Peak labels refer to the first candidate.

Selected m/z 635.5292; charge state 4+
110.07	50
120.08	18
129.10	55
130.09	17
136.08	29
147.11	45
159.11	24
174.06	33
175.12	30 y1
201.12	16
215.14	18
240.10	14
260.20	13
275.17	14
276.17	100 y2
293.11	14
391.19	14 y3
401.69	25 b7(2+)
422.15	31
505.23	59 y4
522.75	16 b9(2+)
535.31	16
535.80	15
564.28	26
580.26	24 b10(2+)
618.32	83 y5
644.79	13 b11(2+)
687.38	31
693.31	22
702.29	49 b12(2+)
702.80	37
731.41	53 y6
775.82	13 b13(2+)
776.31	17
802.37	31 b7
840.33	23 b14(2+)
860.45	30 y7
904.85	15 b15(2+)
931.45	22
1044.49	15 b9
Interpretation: KREEGSDIEDEDM(+15.99)EELLNDTR
Confidence in the match: almost certain
Modified residues: oxidation on M13
Formula: C100H163N29O46S
Precursor mass error: -5.9 ppm
Share of listed intensity explained: 51%
From protein: ATP-dependent RNA helicase DDX55 (DDX55, Q8NHQ9)
Protein positions: 539-559
Taxon: Homo sapiens
Observed mass: 2538.088 Da

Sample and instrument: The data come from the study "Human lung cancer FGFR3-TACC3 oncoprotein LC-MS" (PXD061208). The sample originates from Homo sapiens. The sample: strain: A549; material: cell lysate immunoprecipitate; genotype: FGFR3 overexpression; extract: anti-FLAG immunoprecipitation. The protease here was trypsin. Instrument: Orbitrap Exploris 480; fragmentation: HCD.